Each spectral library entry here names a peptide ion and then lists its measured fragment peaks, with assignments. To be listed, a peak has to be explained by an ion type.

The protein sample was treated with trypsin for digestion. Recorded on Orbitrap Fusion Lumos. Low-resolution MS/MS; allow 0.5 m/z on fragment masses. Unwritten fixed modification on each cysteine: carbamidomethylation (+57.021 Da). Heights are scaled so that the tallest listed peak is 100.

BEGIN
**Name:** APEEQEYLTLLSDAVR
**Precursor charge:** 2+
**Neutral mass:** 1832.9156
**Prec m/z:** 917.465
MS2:
[136.1, 18] [imm Y]; [141.1, 49] [a2+]; [169.1, 70] [b2+]; [175.1, 43] [y1+]; [270.2, 12] [a3+]
[280.2, 14] [b3-H2O+]; [298.2, 49] [b3+]; [345.3, 57] [y3+]; [399.1, 19] [a4+]; [427.2, 38] [b4+]
[428.2, 15] [b4+ 13C]; [460.2, 14] [y4+]; [547.4, 64] [y5+]; [555.2, 34] [b5+]; [556.2, 12] [b5+ 13C]
[656.3, 15] [a6+]; [660.4, 62] [y6+]; [661.4, 29] [y6+ 13C]; [684.3, 30] [b6+]; [685.3, 17] [b6+ 13C]
[773.5, 39] [y7+]; [847.4, 16] [b7+]; [874.5, 100] [y8+]; [875.5, 67] [y8+ 13C]; [987.6, 56] [y9+]
[1150.7, 36] [y10+]; [1279.7, 18] [y11+]
END
Posterior probability: 0.99

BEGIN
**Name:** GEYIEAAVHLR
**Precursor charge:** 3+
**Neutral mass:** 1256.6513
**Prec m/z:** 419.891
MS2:
[110.1, 23] [imm H]; [136.1, 100] [imm Y]; [157.2, 9] [y1-H2O+]; [159.1, 44] [a2+]; [175.2, 23] [y1+]
[187.1, 27] [b2+]; [288.3, 19] [y2+]; [298.3, 11] [y5++]; [389.3, 31] [y7-H2O++]; [398.2, 13] [y7++]
[425.3, 26] [y3+]; [454.9, 8] [y8++]; [524.3, 16] [y4+]; [595.4, 25] [y5+]; [666.4, 41] [y6+]
[795.5, 56] [y7+]; [796.4, 12] [y7+ 13C]
END
Posterior probability: 0.99

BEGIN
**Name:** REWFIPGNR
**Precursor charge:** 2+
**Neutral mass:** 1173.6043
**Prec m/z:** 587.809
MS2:
[120.1, 14] [imm F]; [129.2, 29] [a1+]; [157.1, 45] [y1-H2O+]; [159.1, 12] [imm W]; [175.1, 42] [y1+]
[269.2, 10] [b2-NH3+]; [271.2, 14] [y2-H2O+]; [286.2, 11] [b2+]; [426.3, 26] [y4-NH3+]; [443.2, 18] [y4+]
[579.2, 100] [precursor-H2O++]; [601.3, 12] [b4-H2O+]; [619.4, 13] [b4+]; [704.4, 16] [a5+]; [732.4, 29] [b5+]
[889.5, 14] [y7+]; [1000.5, 12] [b8+]; [1018.5, 16] [y8+]
END
Posterior probability: 0.98

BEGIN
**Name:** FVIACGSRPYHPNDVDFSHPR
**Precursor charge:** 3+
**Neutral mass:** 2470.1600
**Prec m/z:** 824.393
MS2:
[110.1, 22] [imm H]; [120.2, 47] [imm F]; [175.1, 25] [y1+]; [219.2, 82] [a2+]; [247.2, 100] [b2+]
[272.2, 23] [y2+]; [360.3, 19] [b3+]; [478.2, 11] [y4-H2O+]; [592.3, 44] [y10++]; [643.3, 46] [y5+]
[742.5, 33] [y12++ or y19+++]; [758.5, 28] [y6+]; [808.2, 13] [b14++]; [857.4, 28] [y7+]; [941.0, 19] [y16++]
[972.5, 16] [y8+]; [1020.9, 26] [y17++]; [1056.5, 54] [y18++]; [1113.1, 51] [y19++]; [1183.5, 16] [y10+]
[1288.6, 17] [b11+]
END
Posterior probability: 0.99

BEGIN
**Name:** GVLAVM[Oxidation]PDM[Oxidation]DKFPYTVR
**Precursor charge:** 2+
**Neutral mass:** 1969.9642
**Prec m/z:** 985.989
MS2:
[129.1, 15] [a2+]; [157.2, 14] [b2+]; [175.2, 22] [y1+]; [270.2, 86] [b3+]; [313.3, 19] [a4+]
[341.3, 100] [b4+]; [375.3, 17] [y3+]; [412.3, 22] [a5+]; [440.4, 33] [b5+]; [559.3, 13] [a6+]
[635.4, 71] [y5+]; [636.4, 9] [y5+ 13C]; [693.0, 41] [y11++]; [766.6, 16] [y12++]; [782.4, 26] [y6+]
[815.9, 13] [y13++]; [851.6, 12] [y14++]; [908.1, 10] [y15++]; [910.6, 30] [y7+]; [1025.6, 8] [y8+]
[1384.7, 18] [y11+]
END
Posterior probability: 0.99

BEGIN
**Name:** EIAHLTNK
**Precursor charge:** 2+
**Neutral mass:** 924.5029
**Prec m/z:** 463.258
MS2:
[110.2, 28] [imm H]; [129.2, 65] [y1-H2O+]; [147.2, 26] [y1+]; [215.3, 100] [a2+]; [225.2, 10] [b2-H2O+]
[243.2, 17] [b2+]; [261.2, 29] [y2+]; [306.8, 40] [y5++]; [342.3, 39] [y6++]; [362.3, 30] [y3+]
[433.3, 36] [b4-H2O+]; [451.3, 10] [b4+]; [454.5, 59] [precursor-H2O++]; [475.4, 30] [y4+]; [546.4, 13] [b5-H2O+]
[612.4, 20] [y5+]; [665.4, 10] [b6+]; [683.5, 51] [y6+]
END
Posterior probability: 0.99